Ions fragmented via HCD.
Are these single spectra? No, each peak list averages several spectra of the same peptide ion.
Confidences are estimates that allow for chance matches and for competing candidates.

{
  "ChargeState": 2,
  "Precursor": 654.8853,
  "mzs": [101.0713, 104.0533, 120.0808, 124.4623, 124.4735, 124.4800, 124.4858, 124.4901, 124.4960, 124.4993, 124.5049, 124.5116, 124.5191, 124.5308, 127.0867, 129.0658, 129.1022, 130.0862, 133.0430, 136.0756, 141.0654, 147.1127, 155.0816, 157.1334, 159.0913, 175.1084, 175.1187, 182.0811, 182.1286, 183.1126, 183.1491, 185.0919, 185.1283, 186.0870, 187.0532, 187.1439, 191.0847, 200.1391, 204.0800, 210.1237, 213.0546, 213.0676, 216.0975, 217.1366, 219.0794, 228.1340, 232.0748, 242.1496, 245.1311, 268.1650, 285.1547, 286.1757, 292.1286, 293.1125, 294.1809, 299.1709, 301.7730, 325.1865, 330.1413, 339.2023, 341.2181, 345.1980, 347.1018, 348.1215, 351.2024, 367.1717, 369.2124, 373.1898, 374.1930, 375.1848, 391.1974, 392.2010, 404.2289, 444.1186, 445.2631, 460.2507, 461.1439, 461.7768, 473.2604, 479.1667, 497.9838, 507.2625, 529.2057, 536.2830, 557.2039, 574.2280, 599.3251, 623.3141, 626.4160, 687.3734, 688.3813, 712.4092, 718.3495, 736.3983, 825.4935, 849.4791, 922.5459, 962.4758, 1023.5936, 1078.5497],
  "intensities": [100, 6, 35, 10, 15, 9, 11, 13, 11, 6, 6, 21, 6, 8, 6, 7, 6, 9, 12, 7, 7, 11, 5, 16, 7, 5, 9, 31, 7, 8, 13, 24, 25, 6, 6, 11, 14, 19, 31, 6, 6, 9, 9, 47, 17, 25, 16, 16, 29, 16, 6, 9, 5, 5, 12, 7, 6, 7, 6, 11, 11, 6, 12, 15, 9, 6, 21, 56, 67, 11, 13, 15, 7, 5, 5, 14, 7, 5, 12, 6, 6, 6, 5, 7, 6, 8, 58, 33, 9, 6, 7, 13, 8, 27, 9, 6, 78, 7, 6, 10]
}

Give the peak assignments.
  157.1334 a2
  175.1187 y1
  185.1283 b2
  268.1650 b3-H2O
  286.1757 b3
  369.2124 b4-H2O
  461.7768 y8 2+
  599.3251 y5
  712.4092 y6
  825.4935 y7
  922.5459 y8
  1023.5936 y9

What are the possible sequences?
LATTPLLPNNVR (very high)

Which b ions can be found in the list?
b2 and b3.

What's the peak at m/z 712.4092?
m/z 712.4092 is assigned as y6, that is, the last 6 residues (LPNNVR), charge 1+.

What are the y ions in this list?
y1, y5, y6, y7, y8 and y9.